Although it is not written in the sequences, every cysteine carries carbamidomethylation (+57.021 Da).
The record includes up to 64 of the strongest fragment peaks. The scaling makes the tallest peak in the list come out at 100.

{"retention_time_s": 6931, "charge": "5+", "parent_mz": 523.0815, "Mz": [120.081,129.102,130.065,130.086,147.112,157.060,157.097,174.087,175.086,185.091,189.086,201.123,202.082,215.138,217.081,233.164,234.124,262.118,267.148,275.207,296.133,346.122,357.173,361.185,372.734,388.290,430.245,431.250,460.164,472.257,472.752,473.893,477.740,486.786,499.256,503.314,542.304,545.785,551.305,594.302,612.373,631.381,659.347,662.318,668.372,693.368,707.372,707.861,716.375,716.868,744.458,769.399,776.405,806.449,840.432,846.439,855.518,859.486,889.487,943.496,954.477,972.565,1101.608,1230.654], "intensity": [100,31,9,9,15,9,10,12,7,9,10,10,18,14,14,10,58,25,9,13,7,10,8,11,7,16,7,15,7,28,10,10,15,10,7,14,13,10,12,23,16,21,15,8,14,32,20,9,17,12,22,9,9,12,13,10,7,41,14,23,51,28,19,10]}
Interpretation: NFVASHIANILNSEELDIQDLKK [very high]
Elemental formula: C115H187N31O38
Monoisotopic mass: 2610.3653 Da
Mass error: +2.2 ppm
Explained intensity: 67%
Cleavages seen: 17 of 22
Protein match: Apolipoprotein B-100 (APOB, P04114)
Protein's organism: Homo sapiens
Fragment ions:
ion	m/z
immonium F	120.081
a2	234.124
b9	954.477
y7	859.486
y1-H2O	129.102
y8	972.565
b2	262.118
y6	744.458
y5	631.381
y12-H2O(2+)	707.372
y9	1101.608
int(NS)	202.082
y12(2+)	716.375
y3	388.290
b9(2+)	477.740
y1	147.112
y11(2+)	659.347
y4	503.314
int(SE)	217.081
b8	840.432
y2	275.207
y9-H2O(2+)	542.304
y9(2+)	551.305
int(NS-CO)	174.087
b3	361.185
y10	1230.654
int(SEE)	346.122
int(SE-CO)	189.086
y8(2+)	486.786
b7	769.399
y1-NH3	130.086
y12-NH3(2+)	707.861
int(DIQ)	357.173
int(ASH)	296.133
int(NSEE)	460.164
y7(2+)	430.245
y6(2+)	372.734

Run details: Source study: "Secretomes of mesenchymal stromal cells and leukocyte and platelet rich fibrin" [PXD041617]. The sample comes from Homo sapiens. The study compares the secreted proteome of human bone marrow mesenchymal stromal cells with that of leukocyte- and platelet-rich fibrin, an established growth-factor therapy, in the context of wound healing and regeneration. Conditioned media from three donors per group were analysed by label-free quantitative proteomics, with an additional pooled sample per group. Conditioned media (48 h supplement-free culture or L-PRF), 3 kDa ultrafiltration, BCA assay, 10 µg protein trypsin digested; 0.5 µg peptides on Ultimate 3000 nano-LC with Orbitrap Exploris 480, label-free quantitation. Experimental condition: material: L-PRF conditioned medium; extract: conditioned medium, 3 kDa ultrafiltration. The protein sample was treated with trypsin for digestion. These are HCD spectra.